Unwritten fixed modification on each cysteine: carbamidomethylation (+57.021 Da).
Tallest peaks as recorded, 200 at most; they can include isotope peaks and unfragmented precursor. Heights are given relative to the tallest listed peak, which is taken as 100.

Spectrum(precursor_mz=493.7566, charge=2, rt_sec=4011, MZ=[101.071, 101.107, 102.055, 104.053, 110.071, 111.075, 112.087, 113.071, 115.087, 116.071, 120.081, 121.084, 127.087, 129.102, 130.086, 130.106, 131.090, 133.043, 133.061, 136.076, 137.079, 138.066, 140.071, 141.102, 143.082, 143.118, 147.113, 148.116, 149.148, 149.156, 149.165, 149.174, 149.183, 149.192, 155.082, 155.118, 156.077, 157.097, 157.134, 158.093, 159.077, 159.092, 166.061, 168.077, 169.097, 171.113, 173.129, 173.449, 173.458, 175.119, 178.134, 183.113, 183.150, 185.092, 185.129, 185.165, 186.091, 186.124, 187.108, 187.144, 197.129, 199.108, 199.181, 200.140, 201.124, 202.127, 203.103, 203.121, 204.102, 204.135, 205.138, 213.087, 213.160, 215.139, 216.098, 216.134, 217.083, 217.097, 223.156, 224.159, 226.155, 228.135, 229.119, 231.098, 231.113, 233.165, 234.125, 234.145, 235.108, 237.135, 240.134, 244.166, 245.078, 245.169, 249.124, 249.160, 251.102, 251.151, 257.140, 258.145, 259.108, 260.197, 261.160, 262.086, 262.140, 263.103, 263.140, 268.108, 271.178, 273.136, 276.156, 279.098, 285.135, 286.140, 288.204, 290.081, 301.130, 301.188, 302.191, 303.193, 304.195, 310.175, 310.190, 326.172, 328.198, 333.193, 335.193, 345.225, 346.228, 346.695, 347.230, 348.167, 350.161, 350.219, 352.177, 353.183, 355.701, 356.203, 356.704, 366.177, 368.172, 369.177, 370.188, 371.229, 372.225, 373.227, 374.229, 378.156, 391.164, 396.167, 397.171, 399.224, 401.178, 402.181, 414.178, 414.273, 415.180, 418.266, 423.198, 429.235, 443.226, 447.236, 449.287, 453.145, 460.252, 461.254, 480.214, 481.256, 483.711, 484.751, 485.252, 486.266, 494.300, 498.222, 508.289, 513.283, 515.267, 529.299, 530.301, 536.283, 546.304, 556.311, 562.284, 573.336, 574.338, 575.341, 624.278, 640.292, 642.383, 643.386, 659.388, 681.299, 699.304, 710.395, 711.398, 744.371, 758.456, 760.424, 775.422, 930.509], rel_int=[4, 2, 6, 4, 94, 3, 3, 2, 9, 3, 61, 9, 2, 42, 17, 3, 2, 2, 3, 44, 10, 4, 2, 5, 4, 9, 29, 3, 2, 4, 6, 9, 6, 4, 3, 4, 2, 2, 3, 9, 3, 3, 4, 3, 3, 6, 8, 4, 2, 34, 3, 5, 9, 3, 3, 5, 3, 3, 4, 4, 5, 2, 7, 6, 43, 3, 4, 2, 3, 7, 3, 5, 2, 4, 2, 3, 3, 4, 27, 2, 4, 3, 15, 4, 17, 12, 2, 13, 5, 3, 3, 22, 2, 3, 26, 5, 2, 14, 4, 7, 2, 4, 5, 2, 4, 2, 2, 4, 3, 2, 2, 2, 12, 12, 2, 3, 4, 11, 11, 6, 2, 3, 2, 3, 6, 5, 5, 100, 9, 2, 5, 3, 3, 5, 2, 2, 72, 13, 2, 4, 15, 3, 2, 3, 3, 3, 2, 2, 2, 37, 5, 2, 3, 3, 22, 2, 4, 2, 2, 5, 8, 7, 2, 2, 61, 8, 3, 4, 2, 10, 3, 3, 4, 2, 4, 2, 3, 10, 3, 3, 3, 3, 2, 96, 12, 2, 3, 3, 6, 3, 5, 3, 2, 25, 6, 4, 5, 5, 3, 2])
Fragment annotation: 175.119 -> y1, 288.204 -> y2, 345.225 -> y3, 460.252 -> y4, 573.336 -> y5, 710.395 -> y6, 355.701 -> y6^2, 429.235 -> y7^2, 414.178 -> b3, 699.304 -> b6, 350.161 -> b6^2, 158.093 -> y1-17, 271.178 -> y2-17, 328.198 -> y3-17, 443.226 -> y4-17, 556.311 -> y5-17, 346.695 -> y6-18^2, 259.108 -> b2-18, 396.167 -> b3-18, 624.278 -> b5-18, 681.299 -> b6-18, 102.055 -> a1, 249.124 -> a2, 484.751 -> parent-18^2, 143.118 -> GI-28 internal, 171.113 -> GI internal, 201.124 -> ID-28 internal, 223.156 -> HI-28 internal, 229.119 -> ID internal, 251.151 -> HI internal, 257.140 -> FH-28 internal, 285.135 -> FH internal, 286.140 -> IDG internal, 366.177 -> HID internal, 399.224 -> IDGI internal, 423.198 -> HIDG internal, 110.071 -> immonium H, 112.087 -> immonium R-17, 120.081 -> immonium F, 111.075 -> immonium H iso1, 121.084 -> immonium F iso1, 202.127 -> ID-28 internal iso1, 224.159 -> HI-28 internal iso1, 346.228 -> y3 iso1, 356.203 -> y6^2 iso1, 356.704 -> y6^2 iso2, 397.171 -> b3-18 iso1, 415.180 -> b3 iso1, 461.254 -> y4 iso1, 485.252 -> parent-18^2 iso1, 574.338 -> y5 iso1, 575.341 -> y5 iso2, 711.398 -> y6 iso1
Sequences that fit:
* EFHIDGIR [0.99]
Modifications: none; Chemical formula: C44H67N13O13; Theoretical neutral mass: 985.4981 Da; Precursor error: +0.5 ppm; Bonds covered: 7 of 7; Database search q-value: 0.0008; Protein match: 1,4-alpha-glucan branching enzyme GlgB (glgB, Q8RF62); Species: Fusobacterium nucleatum; Neutral mass: 985.499 Da; Stretches of unproven order: none

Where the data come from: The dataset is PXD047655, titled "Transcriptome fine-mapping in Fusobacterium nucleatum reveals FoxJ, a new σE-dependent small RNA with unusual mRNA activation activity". In terms of species, the sample is from Fusobacterium nucleatum subsp. nucleatum ATCC 23726. Recorded for this sample: strain: ATCC 23726; material: cells; genome: NZ_CP028109.1. The digest was prepared with trypsin. Acquired on Orbitrap Fusion with HCD.